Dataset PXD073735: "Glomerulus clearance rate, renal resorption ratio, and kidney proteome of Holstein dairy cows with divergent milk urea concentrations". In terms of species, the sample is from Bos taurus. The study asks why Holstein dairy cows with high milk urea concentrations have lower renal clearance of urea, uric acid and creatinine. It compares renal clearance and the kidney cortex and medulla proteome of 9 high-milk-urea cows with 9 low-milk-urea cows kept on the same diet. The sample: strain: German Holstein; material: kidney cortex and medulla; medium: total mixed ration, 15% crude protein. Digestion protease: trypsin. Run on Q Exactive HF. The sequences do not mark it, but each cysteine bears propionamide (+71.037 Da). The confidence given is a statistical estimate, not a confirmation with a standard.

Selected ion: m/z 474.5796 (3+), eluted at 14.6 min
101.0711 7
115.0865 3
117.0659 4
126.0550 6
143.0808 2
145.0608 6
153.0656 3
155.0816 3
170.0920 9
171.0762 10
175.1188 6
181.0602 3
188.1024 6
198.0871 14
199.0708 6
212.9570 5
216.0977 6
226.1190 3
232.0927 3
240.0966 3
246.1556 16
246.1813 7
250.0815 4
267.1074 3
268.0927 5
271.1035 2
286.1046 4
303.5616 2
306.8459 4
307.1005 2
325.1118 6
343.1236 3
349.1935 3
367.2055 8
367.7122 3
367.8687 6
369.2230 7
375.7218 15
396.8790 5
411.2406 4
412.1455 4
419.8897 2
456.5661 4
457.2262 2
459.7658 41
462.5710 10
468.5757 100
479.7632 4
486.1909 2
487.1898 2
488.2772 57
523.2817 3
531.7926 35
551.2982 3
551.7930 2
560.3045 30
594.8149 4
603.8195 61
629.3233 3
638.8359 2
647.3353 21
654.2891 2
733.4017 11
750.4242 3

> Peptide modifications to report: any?
None to report.

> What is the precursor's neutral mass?
In daltons, 1420.717, from (m/z − 1.00728) × 3.

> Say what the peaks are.
175.1188 -> y1; 369.2230 -> y3; 375.7218 -> y6++; 411.2406 -> y7++; 459.7658 -> y8++; 488.2772 -> y9++; 531.7926 -> y10++; 560.3045 -> y11++; 603.8195 -> y12++; 647.3353 -> y13++; 216.0977 -> b2; 367.2055 -> y6-NH3++; 479.7632 -> y9-NH3++; 523.2817 -> y10-NH3++; 551.2982 -> y11-H2O++; 551.7930 -> y11-NH3++; 594.8149 -> y12-H2O++; 198.0871 -> b2-H2O; 199.0708 -> b2-NH3; 286.1046 -> b3-NH3; 343.1236 -> b4-NH3; 486.1909 -> b6-H2O; 654.2891 -> b8-H2O; 101.0711 -> a1; 188.1024 -> a2; 468.5757 -> p-H2O+++; 117.0659 -> internal SG-CO; 145.0608 -> internal SG; 155.0816 -> internal GP; 226.1190 -> internal PQ; 232.0927 -> internal SSG

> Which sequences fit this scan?
QSSGSGPAPQRPPR (confidence 0.99)

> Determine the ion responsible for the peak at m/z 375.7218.
It is y6++ at m/z 375.7218: the last 6 residues (PQRPPR), charge 2+.

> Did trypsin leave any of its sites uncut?
No, none.

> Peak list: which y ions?
y1, y3, y6, y7, y8, y9, y10, y11, y12 and y13.